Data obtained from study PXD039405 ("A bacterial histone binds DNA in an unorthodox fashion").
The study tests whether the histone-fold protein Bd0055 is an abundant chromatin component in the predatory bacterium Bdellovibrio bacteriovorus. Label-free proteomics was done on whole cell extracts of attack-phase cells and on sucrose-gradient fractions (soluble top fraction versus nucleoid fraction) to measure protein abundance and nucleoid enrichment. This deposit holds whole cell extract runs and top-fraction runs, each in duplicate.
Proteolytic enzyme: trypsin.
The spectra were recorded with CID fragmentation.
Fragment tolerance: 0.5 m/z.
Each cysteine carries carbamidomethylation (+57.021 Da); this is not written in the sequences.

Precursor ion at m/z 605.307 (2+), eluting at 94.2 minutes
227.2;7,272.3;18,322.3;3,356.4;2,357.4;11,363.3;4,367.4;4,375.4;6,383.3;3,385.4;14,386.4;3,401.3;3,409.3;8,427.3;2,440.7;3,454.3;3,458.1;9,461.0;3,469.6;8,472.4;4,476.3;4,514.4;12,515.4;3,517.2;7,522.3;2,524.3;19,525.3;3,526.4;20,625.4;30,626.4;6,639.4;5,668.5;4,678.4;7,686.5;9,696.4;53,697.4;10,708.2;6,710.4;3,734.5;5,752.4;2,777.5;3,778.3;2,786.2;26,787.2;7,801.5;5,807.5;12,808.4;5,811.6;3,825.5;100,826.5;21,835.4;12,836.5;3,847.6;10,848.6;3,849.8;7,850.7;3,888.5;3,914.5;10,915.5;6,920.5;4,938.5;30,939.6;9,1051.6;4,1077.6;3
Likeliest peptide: SALIEATDSFR (almost certain)
Modifications: none; Molecular formula: C52H84N14O19; Calculated mass: 1208.6037 Da; Observed mass: 1208.599 Da; Residues the ladder does not order: S1-A2, F10-R11
What each peak is:
272.3: b3
322.3: y2
357.4: a4
367.4: b4-H2O
385.4: b4
386.4: b4 isotope
409.3: y3
514.4: b5
515.4: b5 isotope
524.3: y4
525.3: y4 isotope
526.4: y9^2+
625.4: y5
626.4: y5 isotope
668.5: b7-H2O
678.4: y6-H2O
686.5: b7
696.4: y6
697.4: y6 isotope
801.5: b8
807.5: y7-H2O
825.5: y7
826.5: y7 isotope
888.5: b9
920.5: y8-H2O
938.5: y8
939.6: y8 isotope
1051.6: y9